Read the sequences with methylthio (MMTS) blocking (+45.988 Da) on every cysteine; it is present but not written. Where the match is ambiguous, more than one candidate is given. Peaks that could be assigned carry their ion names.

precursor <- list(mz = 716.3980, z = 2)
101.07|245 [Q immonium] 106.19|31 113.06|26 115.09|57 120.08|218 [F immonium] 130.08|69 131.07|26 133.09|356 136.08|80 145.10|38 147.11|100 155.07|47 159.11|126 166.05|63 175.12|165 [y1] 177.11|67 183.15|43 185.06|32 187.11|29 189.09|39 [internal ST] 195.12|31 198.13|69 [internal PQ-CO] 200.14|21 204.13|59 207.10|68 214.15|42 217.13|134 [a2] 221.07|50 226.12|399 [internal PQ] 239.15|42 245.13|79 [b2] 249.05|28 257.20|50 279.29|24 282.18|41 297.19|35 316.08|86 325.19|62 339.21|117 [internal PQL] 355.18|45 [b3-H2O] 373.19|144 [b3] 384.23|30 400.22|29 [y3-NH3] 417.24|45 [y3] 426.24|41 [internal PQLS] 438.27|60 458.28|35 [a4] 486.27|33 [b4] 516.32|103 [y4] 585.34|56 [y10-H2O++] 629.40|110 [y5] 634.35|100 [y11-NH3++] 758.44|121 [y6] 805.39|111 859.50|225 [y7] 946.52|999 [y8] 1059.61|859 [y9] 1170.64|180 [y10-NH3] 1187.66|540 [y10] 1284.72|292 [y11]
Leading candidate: FPQLSTEIVLER
Certainty: 99%
Elemental formula: C65H106N16O20; Monoisotopic mass: 1430.7769 Da; Mass error: +3.2 ppm; Intensity explained: 73%; Cleavages seen: 10 of 11; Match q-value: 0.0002; Measured neutral mass: 1430.781 Da; Order taken from the database: L10-E11

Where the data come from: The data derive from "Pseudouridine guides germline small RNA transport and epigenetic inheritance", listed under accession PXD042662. Biological source: Arabidopsis thaliana. Recorded for this sample: extract: anti-GFP immunoprecipitation. Peptides were generated by digestion with trypsin. Mass spectrometer: Orbitrap Exploris 480.